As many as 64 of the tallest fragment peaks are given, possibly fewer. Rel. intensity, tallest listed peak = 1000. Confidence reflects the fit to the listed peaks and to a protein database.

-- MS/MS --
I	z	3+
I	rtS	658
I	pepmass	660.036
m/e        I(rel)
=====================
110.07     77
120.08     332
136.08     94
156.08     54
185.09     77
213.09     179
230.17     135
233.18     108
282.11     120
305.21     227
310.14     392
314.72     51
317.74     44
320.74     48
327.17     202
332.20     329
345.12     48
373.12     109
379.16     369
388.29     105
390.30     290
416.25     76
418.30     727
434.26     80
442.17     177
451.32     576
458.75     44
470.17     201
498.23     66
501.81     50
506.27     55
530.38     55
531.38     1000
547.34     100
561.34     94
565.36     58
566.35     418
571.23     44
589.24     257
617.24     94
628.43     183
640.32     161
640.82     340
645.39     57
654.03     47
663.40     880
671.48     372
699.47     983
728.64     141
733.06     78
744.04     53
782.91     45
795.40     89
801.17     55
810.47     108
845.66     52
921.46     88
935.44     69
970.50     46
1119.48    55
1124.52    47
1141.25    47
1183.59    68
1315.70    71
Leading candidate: [TMTpro]-ILPAPPDC[Carbamidomethyl]FPDK[TMTpro]
Estimated probability: 0.99
PTMs: a TMTpro tag on the N-terminus, carbamidomethylation on C8 and a TMTpro tag on K12 | Theoretical neutral mass: 1977.0891 Da | Bond coverage: 9 of 11 | Species: Homo sapiens | Precursor neutral mass: 1977.086 Da
Peaks accounted for:
120.08  F immonium
185.09  PD-CO internal
213.09  PD internal
305.21  tag ion
310.14  PPD internal
332.20  y3++
373.12  PDC[Carbamidomethyl] internal
390.30  a1
418.30  b1
451.32  y1
470.17  PPDC[Carbamidomethyl] internal
531.38  b2
566.35  y2
617.24  PPDC[Carbamidomethyl]F internal
628.43  b3
640.32  y8++
645.39  y3-H2O
654.03  precursor-H2O+++
663.40  y3
671.48  a4
699.47  b4
810.47  y4
970.50  y5
1315.70  b9

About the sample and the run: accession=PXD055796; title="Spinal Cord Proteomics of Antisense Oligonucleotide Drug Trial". Taxon: Homo sapiens. The sample: run type: fraction series; material: spinal cord tissue; extract: high-pH reversed-phase peptide fraction; fraction: 05. Cleaved with trypsin. The measurements used Orbitrap Astral as the mass spectrometer and HCD for fragmentation.